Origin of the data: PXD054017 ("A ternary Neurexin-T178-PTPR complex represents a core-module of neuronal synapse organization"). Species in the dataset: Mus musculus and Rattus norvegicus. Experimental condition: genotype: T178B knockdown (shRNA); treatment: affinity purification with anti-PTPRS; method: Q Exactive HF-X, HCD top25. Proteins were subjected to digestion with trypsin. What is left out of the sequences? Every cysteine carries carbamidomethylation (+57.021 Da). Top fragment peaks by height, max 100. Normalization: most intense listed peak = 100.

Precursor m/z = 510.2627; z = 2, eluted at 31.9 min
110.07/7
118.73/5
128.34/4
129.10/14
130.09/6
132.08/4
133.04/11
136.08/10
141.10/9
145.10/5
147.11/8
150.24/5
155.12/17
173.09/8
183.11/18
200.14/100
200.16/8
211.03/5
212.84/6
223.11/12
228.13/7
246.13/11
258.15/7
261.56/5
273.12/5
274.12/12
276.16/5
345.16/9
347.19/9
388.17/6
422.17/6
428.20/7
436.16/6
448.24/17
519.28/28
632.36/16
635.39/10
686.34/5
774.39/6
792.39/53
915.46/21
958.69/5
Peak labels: 147.11 y1, 276.16 y2, 347.19 y3, 448.24 y4, 519.28 y5, 632.36 y6, 792.39 y7, 228.13 b2, 388.17 b3, 129.10 y1-H2O, 130.09 y1-NH3, 258.15 y2-H2O, 774.39 y7-H2O, 200.14 a2, 145.10 int. AT-CO, 173.09 int. AT, 246.13 int. IC-CO, 274.12 int. IC, 345.16 int. CIA, 133.04 immonium C(cam)
Proposed peptides:
  NICIATAEK - very strong
Backbone bonds with an ion: 7 of 8; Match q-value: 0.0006